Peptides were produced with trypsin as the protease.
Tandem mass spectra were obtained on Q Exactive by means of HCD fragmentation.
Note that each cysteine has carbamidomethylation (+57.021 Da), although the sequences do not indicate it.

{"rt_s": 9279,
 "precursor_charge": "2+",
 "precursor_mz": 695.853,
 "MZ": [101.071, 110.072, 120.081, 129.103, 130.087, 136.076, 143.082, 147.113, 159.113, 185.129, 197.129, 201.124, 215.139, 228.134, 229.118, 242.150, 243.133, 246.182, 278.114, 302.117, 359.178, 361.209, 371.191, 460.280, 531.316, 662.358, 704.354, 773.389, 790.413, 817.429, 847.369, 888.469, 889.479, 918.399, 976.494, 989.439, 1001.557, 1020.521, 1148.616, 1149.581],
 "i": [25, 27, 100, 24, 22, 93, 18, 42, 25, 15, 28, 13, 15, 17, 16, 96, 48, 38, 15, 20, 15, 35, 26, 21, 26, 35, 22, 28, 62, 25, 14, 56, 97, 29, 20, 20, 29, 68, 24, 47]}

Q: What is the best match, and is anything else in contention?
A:
  GALEMVQMAVDVK: 90%

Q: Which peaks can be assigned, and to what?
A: a2 101.071 | y1-18 129.103 | y1-17 130.087 | y1 147.113 | int. AL 185.129 | int. LE-28 215.139 | int. VQ 228.134 | b3 242.150 | int. LE 243.133 | y2 246.182 | int. MVQ 359.178 | y3 361.209 | b4 371.191 | y4 460.280 | y5 531.316 | y6 662.358 | y7-17 773.389 | y7 790.413 | y8 889.479 | y9 1020.521 | y10 1149.581

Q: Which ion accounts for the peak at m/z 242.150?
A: Ion: b3. m/z: 242.150. Corresponds to the first 3 residues (GAL), charge 1+.